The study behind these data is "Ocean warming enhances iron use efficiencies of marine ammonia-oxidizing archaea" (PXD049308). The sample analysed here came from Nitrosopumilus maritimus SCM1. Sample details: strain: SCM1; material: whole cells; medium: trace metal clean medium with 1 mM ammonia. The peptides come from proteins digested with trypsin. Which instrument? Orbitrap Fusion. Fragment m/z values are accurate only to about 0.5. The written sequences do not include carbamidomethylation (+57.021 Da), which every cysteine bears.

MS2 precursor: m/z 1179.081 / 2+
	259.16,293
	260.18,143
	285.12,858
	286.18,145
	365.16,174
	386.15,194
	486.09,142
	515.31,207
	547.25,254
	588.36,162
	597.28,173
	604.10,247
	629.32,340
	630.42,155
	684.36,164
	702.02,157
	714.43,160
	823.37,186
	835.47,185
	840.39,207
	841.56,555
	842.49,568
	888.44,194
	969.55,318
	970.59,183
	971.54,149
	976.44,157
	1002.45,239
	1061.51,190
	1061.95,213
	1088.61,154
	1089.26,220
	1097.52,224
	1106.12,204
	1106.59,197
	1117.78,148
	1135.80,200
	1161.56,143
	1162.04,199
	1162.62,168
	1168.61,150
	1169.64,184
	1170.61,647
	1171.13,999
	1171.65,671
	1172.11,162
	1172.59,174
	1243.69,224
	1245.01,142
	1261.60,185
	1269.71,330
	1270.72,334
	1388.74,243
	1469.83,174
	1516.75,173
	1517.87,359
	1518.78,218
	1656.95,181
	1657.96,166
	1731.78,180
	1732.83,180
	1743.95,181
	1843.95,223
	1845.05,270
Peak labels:
y4 515.31
y5 +N 629.32
y7 +PD 841.56
y8 +Q 969.55
y9 +Q 1097.52
y10 +A 1168.61
y11 +T 1269.71
y13 +SL 1469.83
y17 1843.95
b2 +FH 285.12
b3 +T 386.15
b8 888.44
b10 +SL 1088.61
b13 +TAQ 1388.74
b14 +Q 1516.75
b5-H2O 597.28
b6-H2O 684.36
b11-H2O 1171.65
b12-NH3 1243.69
a11 1161.56
y5 iso1 630.42
y8 iso1 970.59
y17 iso1 1845.05
Best match: FHTQTSGESLTAQQPDNNIIR
Probability correct: 0.99
Other contenders: none in contention
PTMs: none
Molecular formula: C99H157N31O36
Observed mass: 2356.147 Da
Order not fixed by the main ion series: F1-H2, T5-E8, S9-L10, P15-D16, N18-R21